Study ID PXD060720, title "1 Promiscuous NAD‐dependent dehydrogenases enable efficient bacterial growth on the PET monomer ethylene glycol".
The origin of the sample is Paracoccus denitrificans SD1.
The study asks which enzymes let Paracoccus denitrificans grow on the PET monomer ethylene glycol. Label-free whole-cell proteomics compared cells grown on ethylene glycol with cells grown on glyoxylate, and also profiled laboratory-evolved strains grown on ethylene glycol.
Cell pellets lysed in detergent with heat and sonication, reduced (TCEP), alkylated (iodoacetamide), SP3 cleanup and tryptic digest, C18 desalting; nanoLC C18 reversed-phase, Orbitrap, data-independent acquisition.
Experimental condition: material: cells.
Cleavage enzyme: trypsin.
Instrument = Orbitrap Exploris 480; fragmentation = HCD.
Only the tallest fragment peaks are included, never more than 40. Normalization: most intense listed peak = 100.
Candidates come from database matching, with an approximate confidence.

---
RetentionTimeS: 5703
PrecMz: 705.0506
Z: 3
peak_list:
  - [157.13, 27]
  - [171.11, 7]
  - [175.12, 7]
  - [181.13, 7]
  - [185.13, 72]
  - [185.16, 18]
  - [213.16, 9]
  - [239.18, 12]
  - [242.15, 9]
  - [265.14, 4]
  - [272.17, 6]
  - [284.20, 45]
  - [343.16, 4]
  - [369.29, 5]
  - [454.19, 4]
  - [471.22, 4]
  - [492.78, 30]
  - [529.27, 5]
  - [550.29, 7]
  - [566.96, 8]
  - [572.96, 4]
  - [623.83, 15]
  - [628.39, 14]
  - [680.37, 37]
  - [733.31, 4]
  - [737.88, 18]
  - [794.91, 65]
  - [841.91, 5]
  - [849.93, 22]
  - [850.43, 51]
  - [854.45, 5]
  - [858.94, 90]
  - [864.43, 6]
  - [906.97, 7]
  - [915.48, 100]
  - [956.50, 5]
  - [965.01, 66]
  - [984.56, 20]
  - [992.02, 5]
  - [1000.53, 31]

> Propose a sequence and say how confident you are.
IAVIQNDLFDLGADLSRPR - 99%

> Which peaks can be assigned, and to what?
175.12 -> y1+ +R; 272.17 -> y2+ +P; 628.39 -> y5+ +LSR; 984.56 -> y9+; 492.78 -> y9++; 550.29 -> y10++ +D; 623.83 -> y11++ +F; 680.37 -> y12++ +L; 737.88 -> y13++ +D; 794.91 -> y14++ +N; 858.94 -> y15++ +Q; 915.48 -> y16++ +I; 965.01 -> y17++ +V; 1000.53 -> y18++ +A; 185.13 -> b2+ +IA; 284.20 -> b3+ +V; 854.45 -> y8-NH3+; 849.93 -> y15-H2O++; 850.43 -> y15-NH3++; 906.97 -> y16-NH3++; 956.50 -> y17-NH3++; 992.02 -> y18-NH3++; 157.13 -> a2+; 171.11 -> int AV; 185.16 -> int VI-CO; 213.16 -> int VI; 242.15 -> int IQ; 343.16 -> int NDL; 471.22 -> int IQND

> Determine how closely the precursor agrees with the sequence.
The error is -1.3 ppm relative to the theoretical m/z of 705.0515.

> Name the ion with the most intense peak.
Peak at m/z 915.48, assigned y16++: the last 16 residues (IQNDLFDLGADLSRPR), charge 2+.

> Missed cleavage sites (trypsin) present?
Zero.